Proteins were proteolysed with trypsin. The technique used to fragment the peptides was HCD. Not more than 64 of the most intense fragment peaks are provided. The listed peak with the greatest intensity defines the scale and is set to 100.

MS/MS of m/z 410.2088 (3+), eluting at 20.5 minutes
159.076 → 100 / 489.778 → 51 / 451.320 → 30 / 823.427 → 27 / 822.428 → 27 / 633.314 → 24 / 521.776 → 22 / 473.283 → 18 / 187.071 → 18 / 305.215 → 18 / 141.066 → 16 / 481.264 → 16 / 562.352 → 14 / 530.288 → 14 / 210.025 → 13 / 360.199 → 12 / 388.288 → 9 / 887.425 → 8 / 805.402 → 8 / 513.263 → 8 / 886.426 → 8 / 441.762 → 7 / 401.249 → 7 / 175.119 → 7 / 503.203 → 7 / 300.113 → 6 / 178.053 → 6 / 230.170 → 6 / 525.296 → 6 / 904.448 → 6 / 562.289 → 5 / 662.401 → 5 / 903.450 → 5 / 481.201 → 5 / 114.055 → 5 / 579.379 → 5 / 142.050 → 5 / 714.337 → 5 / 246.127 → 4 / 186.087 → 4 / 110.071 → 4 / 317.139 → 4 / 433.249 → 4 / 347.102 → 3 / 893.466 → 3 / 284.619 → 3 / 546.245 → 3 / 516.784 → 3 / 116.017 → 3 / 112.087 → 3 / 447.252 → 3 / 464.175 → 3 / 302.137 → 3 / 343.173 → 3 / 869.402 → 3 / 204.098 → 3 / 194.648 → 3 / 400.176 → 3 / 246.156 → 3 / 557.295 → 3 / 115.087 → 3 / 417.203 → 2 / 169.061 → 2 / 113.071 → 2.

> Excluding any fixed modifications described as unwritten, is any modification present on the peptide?
Yes, list carbamidomethylation on C3, oxidation on M5 and a TMTpro tag on K7.

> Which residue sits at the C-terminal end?
Lysine, symbol K.

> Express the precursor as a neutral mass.
The calculation (m/z − 1.00728) × 3 returns 1227.605 Da.

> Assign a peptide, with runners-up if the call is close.
DAC(+57.02)RM(+15.99)QK(+304.21) - high, 99%

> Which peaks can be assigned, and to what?
  451.320 y1
  579.379 y2
  441.762 y4^2+
  521.776 y5^2+
  557.295 y6^2+
  187.071 b2
  347.102 b3
  503.203 b4
  562.352 y2-17
  433.249 y4-17^2+
  489.778 y5-64^2+
  513.263 y5-17^2+
  525.296 y6-64^2+
  169.061 b2-18
  159.076 a2
  464.175 int(C(+57.02)RM(+15.99))
  112.087 imm(R-17)
  305.215 tag ion

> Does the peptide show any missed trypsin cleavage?
Missed cleavage count: 1; located after R4.